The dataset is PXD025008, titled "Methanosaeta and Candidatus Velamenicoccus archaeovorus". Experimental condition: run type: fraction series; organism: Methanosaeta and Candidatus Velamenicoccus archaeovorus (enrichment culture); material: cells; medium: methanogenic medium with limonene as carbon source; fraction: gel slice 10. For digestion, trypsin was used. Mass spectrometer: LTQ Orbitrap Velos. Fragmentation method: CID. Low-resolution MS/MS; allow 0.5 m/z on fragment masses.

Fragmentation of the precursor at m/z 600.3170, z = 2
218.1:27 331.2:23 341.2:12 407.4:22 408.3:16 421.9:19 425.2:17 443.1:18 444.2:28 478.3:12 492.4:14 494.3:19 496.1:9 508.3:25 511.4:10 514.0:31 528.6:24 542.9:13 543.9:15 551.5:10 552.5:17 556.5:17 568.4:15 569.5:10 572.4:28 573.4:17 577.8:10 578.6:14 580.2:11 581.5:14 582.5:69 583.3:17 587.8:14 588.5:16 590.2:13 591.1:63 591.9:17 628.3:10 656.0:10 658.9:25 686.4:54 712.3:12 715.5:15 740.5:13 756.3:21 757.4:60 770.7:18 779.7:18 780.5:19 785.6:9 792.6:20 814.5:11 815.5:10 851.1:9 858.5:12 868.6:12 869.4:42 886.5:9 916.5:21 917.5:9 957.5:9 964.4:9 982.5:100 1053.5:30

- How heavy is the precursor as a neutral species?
  The value is 1198.619 Da, the product of (m/z − 1.00728) and 2.

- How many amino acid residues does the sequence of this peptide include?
  11 residues in total.

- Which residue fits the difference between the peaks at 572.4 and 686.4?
  It works out to 114.0, which fits asparagine (N) (residue mass 114.0).

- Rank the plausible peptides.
  [-17.0265]-QTTEANQLIAK
Certainty: almost certain, 99%

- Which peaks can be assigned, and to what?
  218.1 y(2)+ | 331.2 y(3)+ | 443.1 b(4)+ | 444.2 y(4)+ | 494.3 y(9)++ | 496.1 b(5)-H2O+ | 572.4 y(5)+ | 591.1 parent-H2O++ | 628.3 b(6)+ | 686.4 y(6)+ | 740.5 y(7)-NH3+ | 756.3 b(7)+ | 757.4 y(7)+ | 869.4 b(8)+ | 886.5 y(8)+ | 964.4 b(9)-H2O+ | 982.5 b(9)+ | 1053.5 b(10)+

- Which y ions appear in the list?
  y2, y3, y4, y5, y6, y7, y8 and y9.